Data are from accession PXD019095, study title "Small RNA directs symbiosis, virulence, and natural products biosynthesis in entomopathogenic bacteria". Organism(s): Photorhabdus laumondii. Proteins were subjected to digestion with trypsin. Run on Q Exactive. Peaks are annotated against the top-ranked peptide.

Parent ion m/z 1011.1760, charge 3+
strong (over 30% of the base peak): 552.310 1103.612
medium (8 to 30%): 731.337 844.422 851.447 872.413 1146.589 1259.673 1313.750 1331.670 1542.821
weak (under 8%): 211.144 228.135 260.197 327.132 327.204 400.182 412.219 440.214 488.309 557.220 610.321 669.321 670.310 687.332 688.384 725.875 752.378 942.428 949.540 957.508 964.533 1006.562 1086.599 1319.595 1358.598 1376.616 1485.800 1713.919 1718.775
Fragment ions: y2 +LK at 260.197, y4 +DI at 488.309, y8 at 949.540, y9 +G at 1006.562, y10 +P at 1103.612, y10^2 at 552.310, y12 +PI at 1313.750, y14 +GD at 1485.800, y15 +G at 1542.821, b7 at 687.332, b9 +GQ at 872.413, b13 at 1319.595, b14 +G at 1376.616, b18 at 1718.775, b6-NH3 at 557.220, b7-H2O at 669.321, b7-NH3 at 670.310, b10-NH3 at 942.428, b14-H2O at 1358.598, a9 at 844.422, internal PI at 211.144, internal GLG at 228.135, internal GGDP at 327.132, internal VGIG at 327.204
Top candidate: QTTDAGLGQSTC(+57.02)VGIGGDPIPGSNFIDILK, strong
PTMs: carbamidomethylation on C12; Precursor error: +3.1 ppm; Cleavages seen: 12 of 29; Taxon: Photorhabdus laumondii; Order not shown by the fragments: Q1-L7, G8-Q9, S10-V13, G17-D18, P19-I20, S23-I26, D27-I28, L29-K30